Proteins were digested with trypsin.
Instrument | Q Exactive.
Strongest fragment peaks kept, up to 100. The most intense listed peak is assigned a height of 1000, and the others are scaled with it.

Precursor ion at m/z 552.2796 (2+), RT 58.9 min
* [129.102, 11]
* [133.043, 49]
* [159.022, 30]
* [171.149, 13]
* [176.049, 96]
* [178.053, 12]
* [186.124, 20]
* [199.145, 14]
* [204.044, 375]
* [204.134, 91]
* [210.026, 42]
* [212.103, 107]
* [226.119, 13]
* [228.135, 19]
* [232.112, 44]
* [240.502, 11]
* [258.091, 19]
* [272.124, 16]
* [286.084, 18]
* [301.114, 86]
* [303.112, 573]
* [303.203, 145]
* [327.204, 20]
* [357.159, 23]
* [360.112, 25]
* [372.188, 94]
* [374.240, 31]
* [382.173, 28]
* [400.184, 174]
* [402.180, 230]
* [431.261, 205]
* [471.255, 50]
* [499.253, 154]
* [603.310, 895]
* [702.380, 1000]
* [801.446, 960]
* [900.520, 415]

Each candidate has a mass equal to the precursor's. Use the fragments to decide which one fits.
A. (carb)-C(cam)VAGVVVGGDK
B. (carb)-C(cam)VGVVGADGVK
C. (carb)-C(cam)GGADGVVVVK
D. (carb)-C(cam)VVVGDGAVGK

Candidate D. Matches (b and y ions) = 4 for A, 5 for B, 2 for C and 11 for D.

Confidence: 90%
Matched peaks:
* 129.10 = y1-H2O
* 133.04 = imm. C(cam)
* 171.15 = int. VV-CO
* 176.05 = a1
* 186.12 = y2-H2O
* 199.15 = int. VV
* 204.04 = b1
* 204.13 = y2
* 228.14 = int. GAV
* 272.12 = int. VGD
* 301.11 = int. GDGA
* 303.11 = b2
* 303.20 = y3
* 374.24 = y4
* 402.18 = b3
* 431.26 = y5
* 603.31 = y7
* 702.38 = y8
* 801.45 = y9
* 900.52 = y10